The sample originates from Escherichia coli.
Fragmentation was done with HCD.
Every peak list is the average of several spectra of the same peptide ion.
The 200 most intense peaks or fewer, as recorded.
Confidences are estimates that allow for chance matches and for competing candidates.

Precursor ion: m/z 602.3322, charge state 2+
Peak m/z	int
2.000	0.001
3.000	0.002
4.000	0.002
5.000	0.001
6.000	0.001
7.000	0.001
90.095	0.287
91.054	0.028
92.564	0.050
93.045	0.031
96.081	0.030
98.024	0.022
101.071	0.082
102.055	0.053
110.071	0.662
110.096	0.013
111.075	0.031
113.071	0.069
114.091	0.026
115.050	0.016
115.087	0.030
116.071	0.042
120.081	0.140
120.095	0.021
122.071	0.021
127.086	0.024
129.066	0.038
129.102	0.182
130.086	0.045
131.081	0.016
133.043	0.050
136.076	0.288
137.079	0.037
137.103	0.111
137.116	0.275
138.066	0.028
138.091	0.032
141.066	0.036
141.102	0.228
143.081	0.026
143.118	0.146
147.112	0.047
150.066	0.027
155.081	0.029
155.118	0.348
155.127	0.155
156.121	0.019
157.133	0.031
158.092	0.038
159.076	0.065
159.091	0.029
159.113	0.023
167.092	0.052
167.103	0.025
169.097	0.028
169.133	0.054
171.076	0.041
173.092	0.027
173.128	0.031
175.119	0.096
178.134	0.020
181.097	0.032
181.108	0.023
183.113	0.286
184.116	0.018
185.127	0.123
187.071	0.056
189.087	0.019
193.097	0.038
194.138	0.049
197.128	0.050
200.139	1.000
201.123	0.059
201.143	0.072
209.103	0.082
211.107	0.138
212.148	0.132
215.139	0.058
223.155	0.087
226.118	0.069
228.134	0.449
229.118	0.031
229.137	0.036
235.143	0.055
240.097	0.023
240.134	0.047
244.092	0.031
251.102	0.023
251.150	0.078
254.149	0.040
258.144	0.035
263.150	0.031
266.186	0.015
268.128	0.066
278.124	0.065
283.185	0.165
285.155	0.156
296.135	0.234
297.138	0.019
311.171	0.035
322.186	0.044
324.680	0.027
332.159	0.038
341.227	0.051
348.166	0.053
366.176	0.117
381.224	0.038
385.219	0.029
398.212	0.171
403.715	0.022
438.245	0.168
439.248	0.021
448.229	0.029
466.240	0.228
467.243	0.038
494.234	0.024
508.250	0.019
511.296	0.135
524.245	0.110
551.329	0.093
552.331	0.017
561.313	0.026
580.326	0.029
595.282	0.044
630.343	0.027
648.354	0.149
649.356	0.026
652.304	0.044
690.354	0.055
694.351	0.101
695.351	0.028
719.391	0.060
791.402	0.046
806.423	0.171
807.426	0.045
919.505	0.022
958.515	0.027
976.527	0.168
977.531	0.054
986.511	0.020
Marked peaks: 110.071: imm. H, 111.075: imm. H M+1, 137.116: y1-H2O+, 155.127: y1+, 194.138: y2-H2O+, 200.139: a2+, 201.143: a2+ M+1, 211.107: b2-NH3+, 212.148: y2+, 228.134: b2+, 229.137: b2+ M+1, 240.134: int. GIS-H2O, 244.092: int. DAG, 258.144: int. GIS, 268.128: b3-NH3+, 278.124: int. SAH-H2O, 283.185: y3+, 285.155: b3+, 296.135: int. SAH, 297.138: int. SAH M+1, 322.186: int. AHI, 324.680: y6++, 366.176: int. HID, 398.212: y4+, 511.296: y5+, 630.343: y6-H2O+, 648.354: y6+, 649.356: y6+ M+1, 719.391: y7+, 919.505: y9+, 958.515: y10-H2O+, 976.527: y10+, 977.531: y10+ M+1
Possible peptides: {"NIGISAHIDAGK(+8)": "99%"}
Modifications: a heavy SILAC label on K12; Theoretical neutral mass: 1202.6499 Da; Share of listed intensity explained: 44%; Source protein: Elongation factor G (fusA, P0A6M8); Protein's organism: Escherichia coli